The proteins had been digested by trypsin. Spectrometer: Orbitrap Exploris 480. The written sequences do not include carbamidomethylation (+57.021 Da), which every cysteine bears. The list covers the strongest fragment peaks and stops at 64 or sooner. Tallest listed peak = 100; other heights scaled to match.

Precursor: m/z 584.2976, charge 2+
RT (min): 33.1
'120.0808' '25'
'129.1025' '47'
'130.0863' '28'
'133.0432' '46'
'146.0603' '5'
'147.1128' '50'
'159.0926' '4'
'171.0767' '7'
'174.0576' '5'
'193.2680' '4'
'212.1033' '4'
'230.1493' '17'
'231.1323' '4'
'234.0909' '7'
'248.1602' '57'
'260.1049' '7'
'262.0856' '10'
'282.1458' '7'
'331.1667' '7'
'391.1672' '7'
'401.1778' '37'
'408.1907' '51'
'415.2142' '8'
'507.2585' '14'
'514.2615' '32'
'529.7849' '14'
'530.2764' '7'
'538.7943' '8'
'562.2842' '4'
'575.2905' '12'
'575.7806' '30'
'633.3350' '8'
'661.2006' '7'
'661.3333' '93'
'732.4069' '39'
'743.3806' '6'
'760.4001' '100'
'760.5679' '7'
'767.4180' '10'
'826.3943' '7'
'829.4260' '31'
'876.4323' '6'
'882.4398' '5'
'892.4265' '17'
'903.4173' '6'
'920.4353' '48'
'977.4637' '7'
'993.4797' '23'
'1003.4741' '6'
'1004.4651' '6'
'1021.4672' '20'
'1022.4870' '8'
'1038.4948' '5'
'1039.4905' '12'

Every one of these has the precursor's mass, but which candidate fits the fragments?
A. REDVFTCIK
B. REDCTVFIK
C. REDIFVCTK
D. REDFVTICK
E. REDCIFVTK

Selected: C, REDIFVCTK. The matched b and y ions number 5 for A, 5 for B, 13 for C, 5 for D and 7 for E.

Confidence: 0.99
Fragment ions: {"y1": 147.1128, "y2": 248.1602, "y3": 408.1907, "y4": 507.2585, "y6": 767.4180, "y7": 882.4398, "b3": 401.1778, "b4": 514.2615, "b5": 661.3333, "b5²⁺": 331.1667, "b6": 760.4001, "b7": 920.4353, "b8": 1021.4672, "y1-H2O": 129.1025, "y1-NH3": 130.0863, "y2-H2O": 230.1493, "y2-NH3": 231.1323, "y3-NH3": 391.1672, "y8-H2O": 993.4797, "b6-NH3": 743.3806, "b8-H2O": 1003.4741, "a5": 633.3350, "a6": 732.4069, "prec-H2O²⁺": 575.2905, "prec-NH3²⁺": 575.7806, "CT-CO internal": 234.0909, "VC internal": 260.1049, "CT internal": 262.0856, "immonium F": 120.0808, "immonium C(cam)": 133.0432}